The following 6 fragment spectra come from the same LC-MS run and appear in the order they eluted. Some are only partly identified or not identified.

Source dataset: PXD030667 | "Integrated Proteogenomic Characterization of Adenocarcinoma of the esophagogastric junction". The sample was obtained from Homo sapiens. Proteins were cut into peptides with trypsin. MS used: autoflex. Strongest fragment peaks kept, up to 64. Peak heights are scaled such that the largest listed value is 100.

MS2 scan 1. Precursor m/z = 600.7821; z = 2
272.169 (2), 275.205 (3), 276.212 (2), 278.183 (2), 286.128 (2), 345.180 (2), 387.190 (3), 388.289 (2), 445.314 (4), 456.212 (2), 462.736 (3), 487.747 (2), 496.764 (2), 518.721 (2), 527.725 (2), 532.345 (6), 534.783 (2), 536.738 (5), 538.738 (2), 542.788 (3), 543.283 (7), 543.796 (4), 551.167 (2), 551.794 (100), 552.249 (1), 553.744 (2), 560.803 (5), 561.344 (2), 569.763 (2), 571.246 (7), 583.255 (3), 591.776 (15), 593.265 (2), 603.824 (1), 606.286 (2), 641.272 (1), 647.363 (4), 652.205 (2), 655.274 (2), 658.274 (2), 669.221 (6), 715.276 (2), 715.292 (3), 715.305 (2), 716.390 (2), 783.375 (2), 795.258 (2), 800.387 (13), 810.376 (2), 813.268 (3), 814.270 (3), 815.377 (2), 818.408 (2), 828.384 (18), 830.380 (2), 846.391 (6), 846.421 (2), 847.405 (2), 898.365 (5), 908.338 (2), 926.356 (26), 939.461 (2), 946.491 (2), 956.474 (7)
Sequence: RTES[Phospho]DSGLKK (fairly confident)
Peak labels: 275.205 = y2, 286.128 = b5-H3PO4++, 387.190 = b3, 388.289 = y3, 445.314 = y4, 456.212 = b4-H3PO4, 518.721 = b9-H2O++, 527.725 = b9++, 532.345 = y5, 551.794 = precursor-H3PO4++, 571.246 = b5-H3PO4, 591.776 = precursor-H2O++, 647.363 = y6, 652.205 = b5-NH3, 658.274 = b6-H3PO4, 669.221 = b5, 715.305 = b7-H3PO4, 716.390 = y7-H3PO4, 795.258 = b7-H2O, 813.268 = b7, 828.384 = b8-H3PO4, 898.365 = a8, 908.338 = b8-H2O, 926.356 = b8, 946.491 = y9-H3PO4, 956.474 = b9-H3PO4

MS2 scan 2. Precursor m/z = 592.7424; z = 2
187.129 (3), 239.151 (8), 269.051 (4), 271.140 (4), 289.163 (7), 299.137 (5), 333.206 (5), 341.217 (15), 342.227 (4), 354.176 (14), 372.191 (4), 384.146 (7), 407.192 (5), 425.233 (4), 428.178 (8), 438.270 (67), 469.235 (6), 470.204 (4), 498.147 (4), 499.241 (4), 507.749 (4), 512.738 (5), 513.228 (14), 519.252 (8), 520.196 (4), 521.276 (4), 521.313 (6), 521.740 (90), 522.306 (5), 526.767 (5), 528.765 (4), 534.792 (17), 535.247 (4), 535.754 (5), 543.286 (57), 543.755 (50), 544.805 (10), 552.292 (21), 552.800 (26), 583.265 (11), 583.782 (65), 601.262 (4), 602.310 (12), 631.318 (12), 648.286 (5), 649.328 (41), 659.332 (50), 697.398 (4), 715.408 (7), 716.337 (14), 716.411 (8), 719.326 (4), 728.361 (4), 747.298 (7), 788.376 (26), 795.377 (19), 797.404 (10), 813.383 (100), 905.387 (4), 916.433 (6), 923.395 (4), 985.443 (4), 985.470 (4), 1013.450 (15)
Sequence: TS[Phospho]QEGPGDSVK (leaning) / T[Phospho]SQEGPGDSVK (doubtful)
The site of the modification is ambiguous.
Peak labels for the first candidate: 269.051 = b2, 299.137 = b3-H3PO4, 428.178 = b4-H3PO4, 543.755 = precursor-H3PO4++, 602.310 = y6, 659.332 = y7, 788.376 = y8, 916.433 = y9, 985.443 = y10-H3PO4

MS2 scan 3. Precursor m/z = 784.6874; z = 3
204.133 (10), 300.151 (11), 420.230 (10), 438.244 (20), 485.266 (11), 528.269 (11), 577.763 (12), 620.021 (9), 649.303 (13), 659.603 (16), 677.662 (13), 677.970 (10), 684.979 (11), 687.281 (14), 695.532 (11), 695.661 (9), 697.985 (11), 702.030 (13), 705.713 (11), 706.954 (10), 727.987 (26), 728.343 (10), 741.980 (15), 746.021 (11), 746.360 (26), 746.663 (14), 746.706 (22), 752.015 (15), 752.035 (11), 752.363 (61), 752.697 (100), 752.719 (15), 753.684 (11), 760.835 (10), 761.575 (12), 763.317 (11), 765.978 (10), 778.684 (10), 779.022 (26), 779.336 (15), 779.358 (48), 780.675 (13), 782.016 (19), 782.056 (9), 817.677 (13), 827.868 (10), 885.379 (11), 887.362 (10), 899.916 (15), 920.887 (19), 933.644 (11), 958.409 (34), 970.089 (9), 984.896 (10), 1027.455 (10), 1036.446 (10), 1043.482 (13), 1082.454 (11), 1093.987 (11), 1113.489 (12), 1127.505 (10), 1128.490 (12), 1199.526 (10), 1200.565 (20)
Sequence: VAENVADKNEEPS[Phospho]SNHIPHGK (tentative) / VAENVADKNEEPSS[Phospho]NHIPHGK (doubtful)
The site of the modification is ambiguous.
Peak labels for the first candidate: 204.133 = y2, 300.151 = b3, 438.244 = y4, 528.269 = y10-H3PO4++, 684.979 = y18+++, 727.987 = y19+++, 752.035 = precursor-H3PO4+++, 763.317 = y13++, 778.684 = precursor-H2O+++, 779.022 = precursor-NH3+++, 779.358 = precursor-NH3+++ isotope

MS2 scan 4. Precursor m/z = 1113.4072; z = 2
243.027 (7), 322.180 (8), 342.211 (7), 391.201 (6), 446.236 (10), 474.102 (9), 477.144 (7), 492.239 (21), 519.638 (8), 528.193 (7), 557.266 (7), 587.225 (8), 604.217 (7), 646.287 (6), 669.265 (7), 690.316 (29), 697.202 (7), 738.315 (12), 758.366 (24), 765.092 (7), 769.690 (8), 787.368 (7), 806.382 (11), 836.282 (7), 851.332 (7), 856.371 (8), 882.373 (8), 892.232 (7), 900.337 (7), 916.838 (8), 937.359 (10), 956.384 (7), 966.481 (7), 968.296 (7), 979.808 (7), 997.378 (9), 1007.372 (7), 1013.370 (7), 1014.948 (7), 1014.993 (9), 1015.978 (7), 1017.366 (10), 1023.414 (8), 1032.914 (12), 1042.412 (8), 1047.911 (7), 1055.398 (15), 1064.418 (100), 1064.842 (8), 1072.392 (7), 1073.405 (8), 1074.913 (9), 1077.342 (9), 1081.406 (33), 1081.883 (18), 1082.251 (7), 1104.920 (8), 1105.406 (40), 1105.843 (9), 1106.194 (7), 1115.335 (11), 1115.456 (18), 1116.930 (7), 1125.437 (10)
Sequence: KM[Oxidation]LGEDS[Phospho]DEEEEMDTSER (fairly confident)
Peak labels: 391.201 = y3, 446.236 = b4, 492.239 = y4, 557.266 = b5-H2O, 690.316 = b6, 738.315 = y6, 1017.366 = b17-H2O++, 1064.418 = precursor-H3PO4++, 1081.406 = precursor-CH4SO++, 1125.437 = y9

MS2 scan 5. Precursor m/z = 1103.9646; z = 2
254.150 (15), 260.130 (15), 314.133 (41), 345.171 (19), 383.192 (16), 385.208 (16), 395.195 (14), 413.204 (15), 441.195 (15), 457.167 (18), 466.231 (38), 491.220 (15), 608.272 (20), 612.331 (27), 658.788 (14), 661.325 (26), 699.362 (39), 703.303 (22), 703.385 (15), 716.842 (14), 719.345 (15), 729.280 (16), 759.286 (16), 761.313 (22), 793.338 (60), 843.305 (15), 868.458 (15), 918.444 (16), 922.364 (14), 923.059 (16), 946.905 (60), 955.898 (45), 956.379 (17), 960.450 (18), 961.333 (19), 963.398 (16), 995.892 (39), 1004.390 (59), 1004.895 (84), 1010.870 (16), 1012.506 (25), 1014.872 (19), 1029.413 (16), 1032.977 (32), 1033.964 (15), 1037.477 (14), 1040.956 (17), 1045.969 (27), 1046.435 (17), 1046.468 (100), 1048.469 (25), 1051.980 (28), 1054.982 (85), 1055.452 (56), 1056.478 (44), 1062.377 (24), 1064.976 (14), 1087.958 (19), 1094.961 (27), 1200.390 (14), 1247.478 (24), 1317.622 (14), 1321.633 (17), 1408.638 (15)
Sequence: AKPESVSTC[Carbamidomethyl]SVTS[Phospho]PDDMSTK (leaning) / AKPESVSTC[Carbamidomethyl]SVT[Phospho]SPDDMSTK (doubtful)
The site of the modification is ambiguous.
Peak labels for the first candidate: 314.133 = int PES, 466.231 = y4, 612.331 = b6, 699.362 = b7, 793.338 = y7, 963.398 = y9-H3PO4, 1004.390 = y18++, 1004.895 = y18++ isotope, 1094.961 = precursor-H2O++, 1247.478 = y11

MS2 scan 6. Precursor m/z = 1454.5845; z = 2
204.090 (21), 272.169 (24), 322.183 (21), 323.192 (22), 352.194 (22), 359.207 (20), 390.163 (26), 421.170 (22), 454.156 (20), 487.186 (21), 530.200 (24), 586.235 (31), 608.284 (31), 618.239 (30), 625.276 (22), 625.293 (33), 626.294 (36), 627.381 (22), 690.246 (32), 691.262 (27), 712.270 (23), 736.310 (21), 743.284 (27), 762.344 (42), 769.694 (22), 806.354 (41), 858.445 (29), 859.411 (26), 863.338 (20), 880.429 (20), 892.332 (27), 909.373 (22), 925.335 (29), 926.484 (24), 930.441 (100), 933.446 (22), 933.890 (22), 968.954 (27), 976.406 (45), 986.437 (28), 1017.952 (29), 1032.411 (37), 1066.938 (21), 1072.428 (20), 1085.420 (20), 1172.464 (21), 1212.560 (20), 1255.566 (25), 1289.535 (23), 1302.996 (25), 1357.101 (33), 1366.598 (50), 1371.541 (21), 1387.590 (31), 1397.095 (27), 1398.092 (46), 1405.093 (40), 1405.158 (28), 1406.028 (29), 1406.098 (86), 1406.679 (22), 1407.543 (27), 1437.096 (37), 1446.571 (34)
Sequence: VDSSTNSSPSPQQSES[Phospho]LS[Phospho]PAHTSDFR (doubtful) / VDSSTNSSPSPQQS[Phospho]ESLS[Phospho]PAHTSDFR (doubtful) / VDSSTNSSPS[Phospho]PQQSESLS[Phospho]PAHTSDFR (doubtful) / VDS[Phospho]STNSSPSPQQSESLS[Phospho]PAHTSDFR (doubtful)
The site of the modification is ambiguous.
Peak labels for the first candidate: 322.183 = y2, 625.293 = y5, 762.344 = y6, 930.441 = y8